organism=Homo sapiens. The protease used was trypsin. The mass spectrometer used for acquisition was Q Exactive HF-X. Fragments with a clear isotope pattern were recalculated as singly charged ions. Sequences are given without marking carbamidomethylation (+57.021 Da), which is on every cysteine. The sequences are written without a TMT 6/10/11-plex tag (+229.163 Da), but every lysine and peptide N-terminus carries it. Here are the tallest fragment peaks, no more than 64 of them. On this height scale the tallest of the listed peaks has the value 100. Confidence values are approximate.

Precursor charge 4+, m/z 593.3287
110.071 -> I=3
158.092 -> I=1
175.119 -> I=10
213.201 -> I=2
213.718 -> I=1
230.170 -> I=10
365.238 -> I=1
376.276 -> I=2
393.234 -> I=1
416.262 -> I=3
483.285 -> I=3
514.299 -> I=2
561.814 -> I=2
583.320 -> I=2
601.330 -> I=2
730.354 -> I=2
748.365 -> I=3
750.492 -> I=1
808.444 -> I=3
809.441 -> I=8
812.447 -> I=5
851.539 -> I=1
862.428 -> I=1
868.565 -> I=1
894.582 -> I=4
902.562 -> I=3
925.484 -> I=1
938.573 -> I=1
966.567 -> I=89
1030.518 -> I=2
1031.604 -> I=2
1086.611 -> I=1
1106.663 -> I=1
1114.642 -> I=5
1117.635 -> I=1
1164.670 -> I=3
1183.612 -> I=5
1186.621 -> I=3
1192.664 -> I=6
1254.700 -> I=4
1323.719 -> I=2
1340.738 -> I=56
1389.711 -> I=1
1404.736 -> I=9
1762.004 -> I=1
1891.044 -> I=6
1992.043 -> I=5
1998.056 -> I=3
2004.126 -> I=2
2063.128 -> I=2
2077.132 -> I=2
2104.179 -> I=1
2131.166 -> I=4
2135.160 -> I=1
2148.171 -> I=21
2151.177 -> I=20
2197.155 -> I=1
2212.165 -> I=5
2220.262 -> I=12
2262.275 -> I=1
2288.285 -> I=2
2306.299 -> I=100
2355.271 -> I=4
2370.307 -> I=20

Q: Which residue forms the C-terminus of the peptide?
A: Arginine, written R.

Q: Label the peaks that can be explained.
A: 158.092 = y1-NH3, 175.119 = y1, 230.170 = cleaved tag, 365.238 = a1, 393.234 = b1, 416.262 = y3, 750.492 = b2, 851.539 = b3, 902.562 = y5, 938.573 = a4, 966.567 = b4, 1031.604 = y6, 1114.642 = y7-CH4SO, 1164.670 = a6, 1192.664 = b6, 1340.738 = y9-CH4SO, 1404.736 = y9, 1762.004 = b9-CH4SO, 1891.044 = b10-CH4SO, 2004.126 = b11-CH4SO, 2370.307 = p

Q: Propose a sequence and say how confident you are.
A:
- YKTDPEM(+15.99)EKELQR [secure]

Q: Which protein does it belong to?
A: Periplakin (PPL, O60437), residues 1238 to 1250.

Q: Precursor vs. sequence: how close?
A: Compared with the calculated m/z (593.3290), the error amounts to -0.5 ppm.

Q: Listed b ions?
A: b1, b2, b3, b4 and b6.